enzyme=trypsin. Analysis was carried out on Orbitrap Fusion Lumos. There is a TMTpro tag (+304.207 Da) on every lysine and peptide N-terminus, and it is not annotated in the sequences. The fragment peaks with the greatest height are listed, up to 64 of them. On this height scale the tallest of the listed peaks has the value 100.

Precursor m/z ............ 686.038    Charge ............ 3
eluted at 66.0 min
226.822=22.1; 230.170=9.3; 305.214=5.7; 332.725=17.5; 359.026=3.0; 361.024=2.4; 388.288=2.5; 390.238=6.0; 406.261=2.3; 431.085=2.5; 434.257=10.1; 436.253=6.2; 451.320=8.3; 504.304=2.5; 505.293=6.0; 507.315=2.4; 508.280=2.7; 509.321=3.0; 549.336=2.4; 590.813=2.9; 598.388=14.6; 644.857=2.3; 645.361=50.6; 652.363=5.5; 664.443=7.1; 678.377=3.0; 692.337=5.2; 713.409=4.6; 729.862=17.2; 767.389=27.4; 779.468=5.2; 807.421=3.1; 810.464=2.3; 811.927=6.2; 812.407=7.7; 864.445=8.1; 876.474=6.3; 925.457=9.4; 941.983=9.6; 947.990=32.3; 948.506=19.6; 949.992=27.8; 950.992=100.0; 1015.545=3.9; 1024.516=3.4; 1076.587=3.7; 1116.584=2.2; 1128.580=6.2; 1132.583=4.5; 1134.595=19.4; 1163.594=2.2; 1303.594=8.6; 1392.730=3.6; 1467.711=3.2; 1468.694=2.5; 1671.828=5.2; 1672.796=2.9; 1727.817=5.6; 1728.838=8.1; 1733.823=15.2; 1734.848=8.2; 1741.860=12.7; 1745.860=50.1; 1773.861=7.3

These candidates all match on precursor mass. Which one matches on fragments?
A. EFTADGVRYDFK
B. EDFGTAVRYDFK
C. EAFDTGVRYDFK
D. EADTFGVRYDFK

Select C (EAFDTGVRYDFK). Matched fragment ions of the b and y series: 11 for A, 11 for B, 14 for C and 11 for D.

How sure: confident
Labelled peaks:
- tag ion, 305.214
- a1, 406.261
- b1, 434.257
- y1, 451.320
- b2, 505.293
- y5-17^2, 508.280
- b8^2, 590.813
- y2, 598.388
- y8^2, 645.361
- b3, 652.363
- y3, 713.409
- b10^2, 729.862
- b4, 767.389
- y11^2, 811.927
- y4, 876.474
- b6, 925.457
- y5-17, 1015.545
- b7, 1024.516
- b8-17, 1163.594